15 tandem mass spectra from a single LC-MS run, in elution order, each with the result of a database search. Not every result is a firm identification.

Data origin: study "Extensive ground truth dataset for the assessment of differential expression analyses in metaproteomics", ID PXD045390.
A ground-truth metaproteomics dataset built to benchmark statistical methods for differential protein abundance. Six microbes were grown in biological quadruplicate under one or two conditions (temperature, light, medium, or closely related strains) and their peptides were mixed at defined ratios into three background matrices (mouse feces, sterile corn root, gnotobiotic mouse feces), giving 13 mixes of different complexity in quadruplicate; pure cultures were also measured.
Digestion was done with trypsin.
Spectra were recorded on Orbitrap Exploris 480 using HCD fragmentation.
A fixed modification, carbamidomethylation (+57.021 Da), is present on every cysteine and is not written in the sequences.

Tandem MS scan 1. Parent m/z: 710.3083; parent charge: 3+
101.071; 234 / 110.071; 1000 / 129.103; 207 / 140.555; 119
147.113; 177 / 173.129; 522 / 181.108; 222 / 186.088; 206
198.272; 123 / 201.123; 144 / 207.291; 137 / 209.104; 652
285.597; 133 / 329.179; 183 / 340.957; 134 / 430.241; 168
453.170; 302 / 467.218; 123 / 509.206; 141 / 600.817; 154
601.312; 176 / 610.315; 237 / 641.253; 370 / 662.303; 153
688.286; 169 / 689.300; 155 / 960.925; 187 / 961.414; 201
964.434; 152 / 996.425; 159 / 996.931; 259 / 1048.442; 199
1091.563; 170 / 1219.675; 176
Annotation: 430.241 (y4); 1048.442 (y9); 960.925 (y16^2); 996.425 (y17^2); 209.104 (b2); 453.170 (b4); 964.434 (y17-CH4SO^2); 181.108 (a2); 101.071 (Q immonium); 110.071 (H immonium); 996.931 (y17^2 M+1)
First choice: HAEDM[+15.9949]RPLDEQSNCPASR
Est. probability: 90%
Elemental formula: C83H133N29O33S2
Calculated mass: 2127.9062 Da
Error: -1.5 ppm
Bond coverage: 5 of 17

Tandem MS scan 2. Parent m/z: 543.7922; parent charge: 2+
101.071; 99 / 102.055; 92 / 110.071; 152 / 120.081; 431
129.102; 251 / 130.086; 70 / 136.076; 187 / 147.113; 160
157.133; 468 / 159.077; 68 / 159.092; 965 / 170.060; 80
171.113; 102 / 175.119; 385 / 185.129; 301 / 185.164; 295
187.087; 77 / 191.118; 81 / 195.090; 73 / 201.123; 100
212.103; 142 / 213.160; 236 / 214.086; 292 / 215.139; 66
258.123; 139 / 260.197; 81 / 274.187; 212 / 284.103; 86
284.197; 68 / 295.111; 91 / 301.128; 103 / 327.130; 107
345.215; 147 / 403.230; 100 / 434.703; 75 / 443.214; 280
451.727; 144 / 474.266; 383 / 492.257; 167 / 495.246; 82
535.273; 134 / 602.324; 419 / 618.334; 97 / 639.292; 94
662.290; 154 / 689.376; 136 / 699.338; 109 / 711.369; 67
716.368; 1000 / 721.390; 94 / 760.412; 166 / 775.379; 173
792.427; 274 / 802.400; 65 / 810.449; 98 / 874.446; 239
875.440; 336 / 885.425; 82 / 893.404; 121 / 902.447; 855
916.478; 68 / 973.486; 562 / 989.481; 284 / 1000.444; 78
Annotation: 175.119 (y1); 274.187 (y2); 403.230 (y3); 474.266 (y4); 602.324 (y5); 716.368 (y6); 902.447 (y7); 451.727 (y7^2); 973.486 (y8); 185.129 (b2); 699.338 (y6-NH3); 885.425 (y7-NH3); 443.214 (y7-NH3^2); 157.133 (a2); 535.273 (prec-NH3^2); 258.123 (int AW); 301.128 (int WN); 101.071 (Q immonium); 102.055 (E immonium); 159.092 (W immonium)
First choice: IAWNQAEVR
Est. probability: 90%
Elemental formula: C48H75N15O14
Calculated mass: 1085.5618 Da
Error: +7.4 ppm
Bond coverage: 8 of 8

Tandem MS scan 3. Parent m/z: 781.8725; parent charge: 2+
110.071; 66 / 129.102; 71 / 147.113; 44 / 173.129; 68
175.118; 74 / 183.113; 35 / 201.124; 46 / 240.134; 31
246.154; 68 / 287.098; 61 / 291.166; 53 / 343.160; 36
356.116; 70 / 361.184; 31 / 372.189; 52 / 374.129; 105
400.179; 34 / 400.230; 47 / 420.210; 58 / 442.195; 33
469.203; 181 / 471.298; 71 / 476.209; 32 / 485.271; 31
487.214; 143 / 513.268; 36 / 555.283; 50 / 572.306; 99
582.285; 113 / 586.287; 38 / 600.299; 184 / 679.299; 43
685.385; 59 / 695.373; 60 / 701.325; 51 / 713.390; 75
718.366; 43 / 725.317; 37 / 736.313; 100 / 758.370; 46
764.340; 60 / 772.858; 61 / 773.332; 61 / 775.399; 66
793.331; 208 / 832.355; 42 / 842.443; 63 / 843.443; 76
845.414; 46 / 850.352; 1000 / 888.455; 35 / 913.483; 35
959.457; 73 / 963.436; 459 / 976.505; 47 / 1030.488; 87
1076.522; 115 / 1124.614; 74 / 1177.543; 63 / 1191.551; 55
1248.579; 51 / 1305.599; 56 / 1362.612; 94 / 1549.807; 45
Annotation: 147.113 (y1); 291.166 (y3); 420.210 (y4); 679.299 (y7); 736.313 (y8); 793.331 (y9); 850.352 (y10); 963.436 (y11); 1076.522 (y12); 1191.551 (y13); 1248.579 (y14); 1305.599 (y15); 1362.612 (y16); 725.317 (y17^2); 201.124 (b2); 372.189 (b5); 487.214 (b6); 600.299 (b7); 713.390 (b8); 129.102 (y1-H2O); 832.355 (y10-H2O); 183.113 (b2-H2O); 240.134 (b3-H2O); 469.203 (b6-H2O); 582.285 (b7-H2O); 695.373 (b8-H2O); 173.129 (a2); 572.306 (a7); 685.385 (a8); 772.858 (prec-H2O^2); 287.098 (int GGGD); 343.160 (int GGDL)
First choice: LSGGGDLLGGGGSDEGSK
Est. probability: 99%
Elemental formula: C62H103N19O28
Calculated mass: 1561.7220 Da
Error: +5.4 ppm
Bond coverage: 14 of 17
Further peaks fit a co-eluting peptide: GVTGAFANSGVSDPQR [z=2] - 175.118 (y1); 400.230 (y3); 845.414 (y8); 959.457 (y9); 1030.488 (y10)

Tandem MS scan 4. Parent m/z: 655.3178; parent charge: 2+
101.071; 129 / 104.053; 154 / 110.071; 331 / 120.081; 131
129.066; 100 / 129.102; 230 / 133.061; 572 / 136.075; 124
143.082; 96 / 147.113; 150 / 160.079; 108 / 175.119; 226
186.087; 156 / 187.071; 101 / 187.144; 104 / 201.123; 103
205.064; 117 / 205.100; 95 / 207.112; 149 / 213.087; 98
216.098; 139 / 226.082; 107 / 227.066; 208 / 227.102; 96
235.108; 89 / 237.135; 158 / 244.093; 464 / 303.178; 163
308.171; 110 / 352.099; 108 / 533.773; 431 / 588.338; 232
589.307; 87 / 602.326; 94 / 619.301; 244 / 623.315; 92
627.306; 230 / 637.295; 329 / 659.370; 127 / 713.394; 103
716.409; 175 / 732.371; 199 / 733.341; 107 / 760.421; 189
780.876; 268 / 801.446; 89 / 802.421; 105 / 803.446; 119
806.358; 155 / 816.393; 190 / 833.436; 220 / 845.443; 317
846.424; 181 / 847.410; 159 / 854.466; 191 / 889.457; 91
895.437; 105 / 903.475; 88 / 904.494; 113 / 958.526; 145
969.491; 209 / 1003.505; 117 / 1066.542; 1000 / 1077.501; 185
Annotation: 175.119 (y1); 303.178 (y3); 716.409 (y7); 845.443 (y8); 958.526 (y9); 205.064 (b2); 352.099 (b3); 623.315 (prec-CH4SO^2); 104.053 (M immonium)
First choice: GM[+15.9949]M[+15.9949]IESNLVAGR
Est. probability: 90%
Elemental formula: C52H92N16O19S2
Calculated mass: 1308.6166 Da
Error: +3.4 ppm
Bond coverage: 6 of 11

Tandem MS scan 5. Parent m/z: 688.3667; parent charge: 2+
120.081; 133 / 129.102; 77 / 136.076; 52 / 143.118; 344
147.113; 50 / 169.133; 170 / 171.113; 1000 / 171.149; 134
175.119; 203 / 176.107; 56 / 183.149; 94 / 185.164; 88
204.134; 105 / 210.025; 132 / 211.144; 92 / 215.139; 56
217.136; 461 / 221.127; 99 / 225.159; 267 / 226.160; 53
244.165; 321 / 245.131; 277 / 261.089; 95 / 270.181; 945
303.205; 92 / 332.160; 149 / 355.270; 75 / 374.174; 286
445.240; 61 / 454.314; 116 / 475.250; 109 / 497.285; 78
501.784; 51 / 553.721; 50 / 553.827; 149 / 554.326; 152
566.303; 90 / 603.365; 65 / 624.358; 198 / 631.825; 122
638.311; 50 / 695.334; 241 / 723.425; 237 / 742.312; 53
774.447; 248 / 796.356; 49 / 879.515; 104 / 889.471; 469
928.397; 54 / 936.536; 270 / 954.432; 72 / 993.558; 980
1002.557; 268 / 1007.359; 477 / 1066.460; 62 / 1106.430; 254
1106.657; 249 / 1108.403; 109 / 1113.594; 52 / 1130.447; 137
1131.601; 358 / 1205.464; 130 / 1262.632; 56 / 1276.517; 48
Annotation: 175.119 (y1); 774.447 (y7); 889.471 (y8); 445.240 (y8^2); 1002.557 (y9); 501.784 (y9^2); 1131.601 (y10); 566.303 (y10^2); 1262.632 (y11); 631.825 (y11^2); 245.131 (b2); 374.174 (b3); 1113.594 (y10-H2O); 217.136 (a2)
First choice: IMEIDGSDIVKR
Est. probability: 99%
Elemental formula: C58H102N16O20S
Calculated mass: 1374.7177 Da
Error: +0.8 ppm
Bond coverage: 6 of 11
Further peaks fit a co-eluting peptide: VAVIGGGVVGLHAAR [z=2] - 171.113 (b2); 270.181 (b3); 554.326 (b7); 624.358 (y6); 723.425 (y7); 879.515 (y9); 936.536 (y10); 993.558 (y11)

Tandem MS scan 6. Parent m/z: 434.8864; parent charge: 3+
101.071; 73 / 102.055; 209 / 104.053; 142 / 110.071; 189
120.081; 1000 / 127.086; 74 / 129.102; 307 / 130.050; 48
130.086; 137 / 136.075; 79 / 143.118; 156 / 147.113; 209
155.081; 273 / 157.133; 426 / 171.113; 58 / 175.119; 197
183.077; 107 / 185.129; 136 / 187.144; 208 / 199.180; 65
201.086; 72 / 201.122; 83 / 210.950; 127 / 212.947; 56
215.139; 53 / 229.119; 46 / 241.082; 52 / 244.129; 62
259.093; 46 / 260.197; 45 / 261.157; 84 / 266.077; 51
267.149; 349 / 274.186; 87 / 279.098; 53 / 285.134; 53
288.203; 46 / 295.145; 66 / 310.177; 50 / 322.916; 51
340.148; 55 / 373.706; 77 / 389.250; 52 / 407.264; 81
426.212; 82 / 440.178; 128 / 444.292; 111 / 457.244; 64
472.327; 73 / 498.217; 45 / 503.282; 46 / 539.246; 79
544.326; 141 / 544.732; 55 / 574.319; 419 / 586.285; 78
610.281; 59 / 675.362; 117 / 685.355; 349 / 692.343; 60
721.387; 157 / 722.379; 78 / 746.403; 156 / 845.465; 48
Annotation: 147.113 (y1); 260.197 (y2); 407.264 (y3); 544.326 (y4); 675.362 (y5); 746.403 (y6); 373.706 (y6^2); 845.465 (y7); 129.102 (y1-H2O); 130.086 (y1-NH3); 183.077 (b2-NH3); 440.178 (b4-H2O); 539.246 (b5-H2O); 610.281 (b6-H2O); 101.071 (a1); 102.055 (E immonium); 104.053 (M immonium); 110.071 (H immonium); 120.081 (F immonium)
First choice: QAEEVAMHFLK
Est. probability: 99%
Elemental formula: C58H91N15O17S
Calculated mass: 1301.6438 Da
Error: -4.9 ppm
Bond coverage: 7 of 10

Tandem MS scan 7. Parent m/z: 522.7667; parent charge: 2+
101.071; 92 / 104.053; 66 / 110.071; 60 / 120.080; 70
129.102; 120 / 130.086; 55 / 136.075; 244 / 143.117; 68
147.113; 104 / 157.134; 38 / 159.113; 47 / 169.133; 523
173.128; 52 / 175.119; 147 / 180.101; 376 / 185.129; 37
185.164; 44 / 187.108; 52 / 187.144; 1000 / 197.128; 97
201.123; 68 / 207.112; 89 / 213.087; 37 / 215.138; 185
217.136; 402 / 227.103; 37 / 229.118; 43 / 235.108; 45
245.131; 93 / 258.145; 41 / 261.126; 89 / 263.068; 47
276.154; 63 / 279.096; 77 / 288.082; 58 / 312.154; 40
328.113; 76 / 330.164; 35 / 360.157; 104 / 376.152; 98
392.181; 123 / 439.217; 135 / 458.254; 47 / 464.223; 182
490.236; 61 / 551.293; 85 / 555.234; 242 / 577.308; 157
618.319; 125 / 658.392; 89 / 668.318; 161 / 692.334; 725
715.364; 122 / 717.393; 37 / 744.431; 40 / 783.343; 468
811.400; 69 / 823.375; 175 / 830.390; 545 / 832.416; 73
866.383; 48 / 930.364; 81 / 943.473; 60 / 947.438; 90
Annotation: 147.113 (y1); 276.154 (y2); 439.217 (y3); 715.364 (y5); 830.390 (y6); 943.473 (y7); 215.138 (b2); 330.164 (b3); 129.102 (y1-H2O); 130.086 (y1-NH3); 258.145 (y2-H2O); 197.128 (b2-H2O); 312.154 (b3-H2O); 187.144 (a2); 392.181 (int LDY); 136.075 (Y immonium)
First choice: TLDYLYEK
Est. probability: 99%
Elemental formula: C49H73N9O16
Calculated mass: 1043.5175 Da
Error: +1.3 ppm
Bond coverage: 6 of 7
Further peaks fit a co-eluting peptide: LM[+15.9949]DIGCYR [z=2] - 175.119 (y1); 261.126 (b2); 376.152 (b3); 555.234 (y4); 668.318 (y5); 783.343 (y6)

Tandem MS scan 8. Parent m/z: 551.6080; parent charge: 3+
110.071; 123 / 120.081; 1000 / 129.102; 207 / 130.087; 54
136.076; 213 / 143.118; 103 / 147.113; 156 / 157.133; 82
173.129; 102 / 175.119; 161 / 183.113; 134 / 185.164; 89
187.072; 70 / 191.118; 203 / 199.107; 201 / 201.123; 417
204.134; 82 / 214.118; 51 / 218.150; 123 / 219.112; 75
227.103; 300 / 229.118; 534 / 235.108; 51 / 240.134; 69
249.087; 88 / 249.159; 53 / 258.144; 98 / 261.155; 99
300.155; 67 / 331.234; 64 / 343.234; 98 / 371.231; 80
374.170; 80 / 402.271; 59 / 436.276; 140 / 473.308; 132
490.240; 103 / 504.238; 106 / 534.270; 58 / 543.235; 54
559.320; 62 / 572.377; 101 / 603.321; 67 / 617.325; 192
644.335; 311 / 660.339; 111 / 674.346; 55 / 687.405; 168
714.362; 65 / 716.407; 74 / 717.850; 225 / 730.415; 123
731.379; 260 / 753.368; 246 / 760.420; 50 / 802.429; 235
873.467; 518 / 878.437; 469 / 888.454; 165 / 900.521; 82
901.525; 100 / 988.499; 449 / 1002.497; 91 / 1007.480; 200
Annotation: 147.113 (y1); 204.134 (y2); 261.155 (y3); 559.320 (y6); 674.346 (y7); 603.321 (y11^2); 660.339 (y12^2); 717.850 (y13^2); 753.368 (y14^2); 219.112 (b2); 490.240 (b8^2); 129.102 (y1-H2O); 130.087 (y1-NH3); 191.118 (a2); 120.081 (F immonium)
First choice: FADNRLDFDANLGGK
Est. probability: 75%
Not ruled out: FADNRLDFDGNLAGK (25%)
More than one sequence is compatible with the scan.
Further peaks fit a co-eluting peptide: LDADDVAAIAK [z=2] - 218.150 (y2); 229.118 (b2); 300.155 (b3); 331.234 (y3); 402.271 (y4); 473.308 (y5); 572.377 (y6); 687.405 (y7); 802.429 (y8); 873.467 (y9); 988.499 (y10)

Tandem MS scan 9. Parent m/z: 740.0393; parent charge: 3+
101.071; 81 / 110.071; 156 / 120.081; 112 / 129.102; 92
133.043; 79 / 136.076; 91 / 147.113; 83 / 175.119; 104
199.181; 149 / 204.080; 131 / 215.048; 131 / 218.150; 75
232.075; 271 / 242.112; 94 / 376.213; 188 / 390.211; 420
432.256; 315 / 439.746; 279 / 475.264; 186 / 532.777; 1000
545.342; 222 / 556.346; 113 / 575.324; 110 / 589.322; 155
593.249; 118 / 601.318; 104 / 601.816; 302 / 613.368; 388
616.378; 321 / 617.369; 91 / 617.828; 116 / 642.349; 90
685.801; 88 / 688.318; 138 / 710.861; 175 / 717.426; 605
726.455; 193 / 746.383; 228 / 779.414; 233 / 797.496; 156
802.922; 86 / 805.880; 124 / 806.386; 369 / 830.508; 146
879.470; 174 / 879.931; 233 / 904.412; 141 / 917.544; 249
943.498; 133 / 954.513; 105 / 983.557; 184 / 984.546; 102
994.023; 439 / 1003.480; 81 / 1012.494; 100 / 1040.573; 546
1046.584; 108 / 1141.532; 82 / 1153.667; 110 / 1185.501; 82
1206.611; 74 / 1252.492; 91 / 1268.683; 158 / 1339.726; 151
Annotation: 175.119 (y1); 432.256 (y4); 545.342 (y5); 616.378 (y6); 717.426 (y7); 830.508 (y8); 917.544 (y9); 1046.584 (y10); 1206.611 (y11); 879.470 (y16^2); 943.498 (y17^2); 994.023 (y18^2); 232.075 (b2); 688.318 (b6); 1012.494 (b9); 685.801 (b12-H2O^2); 204.080 (a2); 101.071 (Q immonium); 133.043 (C(cam) immonium)
First choice: ACTQARPNLCESLTAIGVTR
Est. probability: 99%
Elemental formula: C90H156N30O31S2
Calculated mass: 2217.0994 Da
Error: -1.5 ppm
Bond coverage: 13 of 19
Further peaks fit a co-eluting peptide: IRDLSGHVADIGGEAIGPAGLAK [z=3] - 147.113 (y1); 218.150 (y2); 556.346 (y6); 613.368 (y7); 726.455 (y8); 779.414 (b7); 983.557 (y11); 1040.573 (y12); 1268.683 (y14); 1339.726 (y15)

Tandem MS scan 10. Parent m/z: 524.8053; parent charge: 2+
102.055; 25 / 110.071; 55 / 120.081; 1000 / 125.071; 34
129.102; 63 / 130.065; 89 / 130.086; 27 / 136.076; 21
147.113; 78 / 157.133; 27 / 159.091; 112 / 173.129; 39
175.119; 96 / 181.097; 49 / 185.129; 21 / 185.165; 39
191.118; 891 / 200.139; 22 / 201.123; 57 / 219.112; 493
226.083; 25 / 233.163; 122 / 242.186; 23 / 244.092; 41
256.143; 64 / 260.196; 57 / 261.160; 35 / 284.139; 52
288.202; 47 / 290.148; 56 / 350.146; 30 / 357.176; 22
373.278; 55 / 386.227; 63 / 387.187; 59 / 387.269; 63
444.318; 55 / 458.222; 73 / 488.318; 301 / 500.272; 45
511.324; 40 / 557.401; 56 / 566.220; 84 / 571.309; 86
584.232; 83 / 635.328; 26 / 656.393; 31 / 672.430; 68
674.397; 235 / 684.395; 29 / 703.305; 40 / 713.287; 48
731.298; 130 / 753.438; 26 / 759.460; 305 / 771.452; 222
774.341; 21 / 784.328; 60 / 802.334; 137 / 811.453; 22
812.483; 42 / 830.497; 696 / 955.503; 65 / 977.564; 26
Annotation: 147.113 (y1); 260.196 (y2); 373.278 (y3); 444.318 (y4); 557.401 (y5); 672.430 (y6); 759.460 (y7); 830.497 (y8); 977.564 (y9); 219.112 (b2); 290.148 (b3); 129.102 (y1-H2O); 130.086 (y1-NH3); 242.186 (y2-H2O); 812.483 (y8-H2O); 191.118 (a2); 157.133 (int IA-CO); 185.129 (int IA); 387.187 (int ASDI); 120.081 (F immonium)
First choice: AFASDIALLK
Est. probability: 99%
Elemental formula: C49H81N11O14
Calculated mass: 1047.5964 Da
Error: -0.4 ppm
Bond coverage: 9 of 9

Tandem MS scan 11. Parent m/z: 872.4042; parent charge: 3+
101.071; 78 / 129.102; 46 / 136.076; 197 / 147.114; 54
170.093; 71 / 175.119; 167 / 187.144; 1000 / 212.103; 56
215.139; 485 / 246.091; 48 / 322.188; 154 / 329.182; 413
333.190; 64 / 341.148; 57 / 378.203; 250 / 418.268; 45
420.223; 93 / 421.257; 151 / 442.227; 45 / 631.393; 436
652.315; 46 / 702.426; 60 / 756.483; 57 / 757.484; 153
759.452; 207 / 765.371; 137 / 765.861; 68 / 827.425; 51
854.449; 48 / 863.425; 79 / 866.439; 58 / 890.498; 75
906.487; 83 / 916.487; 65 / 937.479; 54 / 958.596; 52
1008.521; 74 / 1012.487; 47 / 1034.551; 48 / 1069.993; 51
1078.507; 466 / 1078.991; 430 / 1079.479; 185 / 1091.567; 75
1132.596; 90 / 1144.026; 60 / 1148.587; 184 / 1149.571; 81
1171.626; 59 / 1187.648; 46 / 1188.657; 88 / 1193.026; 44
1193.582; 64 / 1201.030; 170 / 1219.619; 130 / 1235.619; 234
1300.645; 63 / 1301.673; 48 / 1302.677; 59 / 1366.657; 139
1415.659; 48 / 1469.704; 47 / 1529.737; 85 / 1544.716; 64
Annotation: 147.114 (y1); 333.190 (y2); 420.223 (y3); 827.425 (y6); 1012.487 (y8); 1415.659 (y11); 1544.716 (y12); 1078.507 (y18^2); 1144.026 (y19^2); 1201.030 (y20^2); 215.139 (b2); 329.182 (b3); 129.102 (y1-H2O); 1069.993 (y18-NH3^2); 187.144 (a2); 341.148 (int PNE); 136.076 (Y immonium)
First choice: TINMPNEATVEDCKNAYMLSWK
Est. probability: 90%
Elemental formula: C112H175N29O37S3
Calculated mass: 2614.1866 Da
Error: +1.6 ppm
Bond coverage: 10 of 21
Further peaks fit a co-eluting peptide: TLYMSGGQM[+15.9949]GAPIVFR [z=2] - 175.119 (y1); 322.188 (y2); 378.203 (b3); 421.257 (y3); 631.393 (y5); 759.452 (y7); 906.487 (y8); 1034.551 (y9); 1091.567 (y10); 1148.587 (y11); 1235.619 (y12); 1366.657 (y13); 1529.737 (y14)

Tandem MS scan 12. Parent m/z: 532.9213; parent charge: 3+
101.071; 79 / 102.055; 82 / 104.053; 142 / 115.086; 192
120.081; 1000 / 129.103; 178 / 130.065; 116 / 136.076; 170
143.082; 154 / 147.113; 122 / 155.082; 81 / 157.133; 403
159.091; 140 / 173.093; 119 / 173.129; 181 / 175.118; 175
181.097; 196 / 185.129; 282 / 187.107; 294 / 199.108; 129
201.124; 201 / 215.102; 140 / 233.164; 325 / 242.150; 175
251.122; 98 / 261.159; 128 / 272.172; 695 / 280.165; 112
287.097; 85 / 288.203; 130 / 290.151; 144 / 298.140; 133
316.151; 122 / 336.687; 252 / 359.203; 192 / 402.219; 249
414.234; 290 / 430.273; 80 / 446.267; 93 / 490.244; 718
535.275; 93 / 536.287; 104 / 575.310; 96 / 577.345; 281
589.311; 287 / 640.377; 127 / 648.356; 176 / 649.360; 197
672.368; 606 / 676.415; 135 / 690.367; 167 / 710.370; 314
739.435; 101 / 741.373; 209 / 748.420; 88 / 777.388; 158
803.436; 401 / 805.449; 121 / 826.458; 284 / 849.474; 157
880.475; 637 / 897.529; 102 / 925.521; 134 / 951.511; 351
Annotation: 175.118 (y1); 272.172 (y2); 359.203 (y3); 490.244 (y4); 589.311 (y5); 690.367 (y6); 777.388 (y7); 143.082 (b2); 290.151 (b3); 115.086 (a2); 287.097 (int NGD); 298.140 (int DLS-H2O); 316.151 (int DLS); 104.053 (M immonium); 120.081 (F immonium)
First choice: AAFMNGDLSTVMSPR
Est. probability: 99%
Elemental formula: C67H109N19O22S2
Calculated mass: 1595.7436 Da
Error: -1.0 ppm
Bond coverage: 9 of 14
Further peaks fit a co-eluting peptide: LAGLSLDFTK [z=2] - 147.113 (y1); 185.129 (b2); 242.150 (b3); 710.370 (y6); 880.475 (y8); 951.511 (y9)

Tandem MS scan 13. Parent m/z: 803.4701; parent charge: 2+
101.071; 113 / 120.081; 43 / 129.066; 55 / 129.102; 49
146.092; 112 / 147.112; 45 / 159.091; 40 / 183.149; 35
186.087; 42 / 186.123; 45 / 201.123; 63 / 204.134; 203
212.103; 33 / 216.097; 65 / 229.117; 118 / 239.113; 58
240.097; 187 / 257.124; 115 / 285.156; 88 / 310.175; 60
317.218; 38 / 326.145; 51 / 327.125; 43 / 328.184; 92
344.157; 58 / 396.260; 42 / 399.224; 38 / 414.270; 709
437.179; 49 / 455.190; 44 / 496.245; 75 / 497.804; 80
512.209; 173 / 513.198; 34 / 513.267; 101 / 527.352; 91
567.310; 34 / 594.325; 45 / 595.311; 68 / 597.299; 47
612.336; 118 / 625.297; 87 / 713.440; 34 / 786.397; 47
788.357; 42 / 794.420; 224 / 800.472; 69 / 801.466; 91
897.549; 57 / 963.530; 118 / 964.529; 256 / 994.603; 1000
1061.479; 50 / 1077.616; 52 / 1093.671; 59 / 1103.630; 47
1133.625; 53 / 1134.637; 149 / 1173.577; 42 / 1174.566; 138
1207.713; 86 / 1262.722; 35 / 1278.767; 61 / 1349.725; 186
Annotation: 897.549 (y9); 994.603 (y10); 497.804 (y10^2); 1093.671 (y11); 1207.713 (y12); 1278.767 (y13); 229.117 (b2); 328.184 (b3); 399.224 (b4); 513.267 (b5); 612.336 (b6); 310.175 (b3-H2O); 496.245 (b5-NH3); 594.325 (b6-H2O); 595.311 (b6-NH3); 201.123 (a2); 285.156 (int VAN)
First choice: EVVANVPPLAGISLAR
Est. probability: 90%
Elemental formula: C72H124N20O21
Calculated mass: 1604.9250 Da
Error: +0.4 ppm
Bond coverage: 6 of 15
Further peaks fit a co-eluting peptide: QQSQGIYSWLPLGK [z=2] - 147.112 (y1); 204.134 (y2); 257.124 (b2); 317.218 (y3); 344.157 (b3); 414.270 (y4); 527.352 (y5); 963.530 (y8)

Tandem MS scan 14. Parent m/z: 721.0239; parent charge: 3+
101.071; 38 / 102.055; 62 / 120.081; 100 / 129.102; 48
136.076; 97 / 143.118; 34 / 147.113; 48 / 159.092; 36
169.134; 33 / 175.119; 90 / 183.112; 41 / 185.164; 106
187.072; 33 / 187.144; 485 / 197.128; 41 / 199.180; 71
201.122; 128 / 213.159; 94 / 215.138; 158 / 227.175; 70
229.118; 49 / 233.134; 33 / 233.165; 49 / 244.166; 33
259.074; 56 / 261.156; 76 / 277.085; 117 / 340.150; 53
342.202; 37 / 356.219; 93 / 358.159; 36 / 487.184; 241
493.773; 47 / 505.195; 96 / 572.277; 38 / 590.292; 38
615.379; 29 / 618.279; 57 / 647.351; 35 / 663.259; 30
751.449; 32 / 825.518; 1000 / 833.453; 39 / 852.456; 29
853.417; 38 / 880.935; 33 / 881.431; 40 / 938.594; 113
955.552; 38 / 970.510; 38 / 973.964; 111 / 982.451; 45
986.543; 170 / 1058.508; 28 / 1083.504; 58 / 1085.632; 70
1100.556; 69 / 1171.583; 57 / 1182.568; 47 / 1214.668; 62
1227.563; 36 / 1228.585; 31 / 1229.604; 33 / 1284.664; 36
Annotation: 175.119 (y1); 833.453 (y7); 970.510 (y8); 1171.583 (y10); 1284.664 (y11); 880.935 (y15^2); 973.964 (y17^2); 215.138 (b2); 197.128 (b2-H2O); 187.144 (a2); 244.166 (a3); 102.055 (E immonium); 120.081 (F immonium); 881.431 (y15^2 M+1)
First choice: TLGEFDDVINSHLPTAFER
Est. probability: 90%
Elemental formula: C96H145N25O32
Calculated mass: 2160.0487 Da
Error: +0.5 ppm
Bond coverage: 7 of 18
Further peaks fit a co-eluting peptide: EVEM[+15.9949]IPLEIVVR [z=2] - 229.118 (b2); 358.159 (b3); 505.195 (b4); 615.379 (y5); 618.279 (b5); 825.518 (y7); 1085.632 (y9)

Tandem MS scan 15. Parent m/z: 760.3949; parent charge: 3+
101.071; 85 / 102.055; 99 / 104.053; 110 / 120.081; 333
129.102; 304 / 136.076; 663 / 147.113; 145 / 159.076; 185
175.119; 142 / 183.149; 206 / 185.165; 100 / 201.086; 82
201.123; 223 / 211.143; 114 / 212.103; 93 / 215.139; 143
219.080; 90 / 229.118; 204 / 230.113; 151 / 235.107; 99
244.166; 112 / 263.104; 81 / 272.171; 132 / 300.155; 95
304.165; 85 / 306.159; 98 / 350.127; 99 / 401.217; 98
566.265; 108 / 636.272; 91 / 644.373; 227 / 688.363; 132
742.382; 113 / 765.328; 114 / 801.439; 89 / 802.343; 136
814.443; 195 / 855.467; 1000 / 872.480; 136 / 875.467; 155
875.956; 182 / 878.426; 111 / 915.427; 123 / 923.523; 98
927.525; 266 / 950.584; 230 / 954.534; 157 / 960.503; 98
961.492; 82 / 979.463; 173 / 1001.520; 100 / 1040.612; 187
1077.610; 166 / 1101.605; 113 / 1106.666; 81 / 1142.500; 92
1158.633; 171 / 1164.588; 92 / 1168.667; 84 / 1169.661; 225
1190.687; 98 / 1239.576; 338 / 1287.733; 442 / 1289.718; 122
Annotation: 175.119 (y1); 306.159 (y2); 636.272 (y5); 765.328 (y6); 979.463 (y8); 1142.500 (y9); 1239.576 (y10); 814.443 (b8); 927.525 (b9); 1040.612 (b10); 129.102 (a2); 102.055 (E immonium); 104.053 (M immonium); 120.081 (F immonium); 136.076 (Y immonium)
First choice: GVDGKPFLIIPYTLETNDMR
Est. probability: 90%
Elemental formula: C103H163N25O31S
Calculated mass: 2278.1668 Da
Error: -1.7 ppm
Bond coverage: 9 of 19
Further peaks fit a co-eluting peptide: TGAEGIGSALKEYEALDDIIGR [z=3] - 159.076 (b2); 230.113 (b3); 688.363 (y6); 872.480 (y8); 1001.520 (y9); 1164.588 (y10)